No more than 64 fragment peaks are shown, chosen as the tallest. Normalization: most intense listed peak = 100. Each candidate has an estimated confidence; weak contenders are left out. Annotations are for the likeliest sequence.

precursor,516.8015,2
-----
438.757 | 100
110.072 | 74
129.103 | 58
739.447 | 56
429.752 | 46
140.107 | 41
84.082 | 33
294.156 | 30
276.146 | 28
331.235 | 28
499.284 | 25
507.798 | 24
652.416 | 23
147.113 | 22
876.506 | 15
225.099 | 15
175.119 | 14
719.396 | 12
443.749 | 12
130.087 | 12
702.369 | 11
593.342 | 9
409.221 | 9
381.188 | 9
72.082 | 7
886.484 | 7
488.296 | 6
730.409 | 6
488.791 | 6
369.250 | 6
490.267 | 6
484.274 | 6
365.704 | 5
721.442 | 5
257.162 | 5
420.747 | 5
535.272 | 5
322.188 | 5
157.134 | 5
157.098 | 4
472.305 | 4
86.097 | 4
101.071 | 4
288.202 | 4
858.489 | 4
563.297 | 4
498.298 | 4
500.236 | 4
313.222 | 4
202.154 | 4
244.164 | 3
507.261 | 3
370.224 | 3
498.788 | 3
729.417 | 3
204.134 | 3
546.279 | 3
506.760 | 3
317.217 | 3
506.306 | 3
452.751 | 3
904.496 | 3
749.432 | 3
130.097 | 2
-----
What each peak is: immonium V 72.082 | immonium K-NH3 84.082 | immonium H 110.072 | a2 129.103 | y1-NH3 130.087 | y1 147.113 | b2 157.098 | int. HS 225.099 | b3-H2O 276.146 | b3 294.156 | y2-H2O 313.222 | int. HK(prop) 322.188 | y2 331.235 | int. K(prop)K(prop) 369.250 | y5++ 370.224 | b4 381.188 | int. SHK(prop) 409.221 | y6-H2O++ 429.752 | y6++ 438.757 | b7++ 443.749 | y7++ 488.296 | b5-H2O 500.236 | int. HK(prop)K(prop) 506.306 | prec-H2O++ 507.798 | int. HSHK(prop) 546.279 | int. SHK(prop)K(prop) 593.342 | y4 652.416 | b6 702.369 | y5-H2O 721.442 | y5 739.447 | y6-H2O 858.489 | y6 876.506 | b7 886.484
Possible sequences:
  GVHSHK(prop)K(prop)K, probability 90%
Modifications: propionylation on K6 and propionylation on K7
Protein's organism: Homo sapiens
Observed mass: 1031.588 Da
Order not shown by the fragments: H5-K6

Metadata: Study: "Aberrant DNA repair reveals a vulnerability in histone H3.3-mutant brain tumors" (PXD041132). The sample under study is from Homo sapiens. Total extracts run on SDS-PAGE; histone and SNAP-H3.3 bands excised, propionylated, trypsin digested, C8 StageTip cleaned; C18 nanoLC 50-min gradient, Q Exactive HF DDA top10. Recorded for this sample: strain: U2OS; material: cells (histone gel bands from total extract). The digestion used trypsin. Peptides were fragmented with HCD and the spectra were recorded on Q Exactive HF.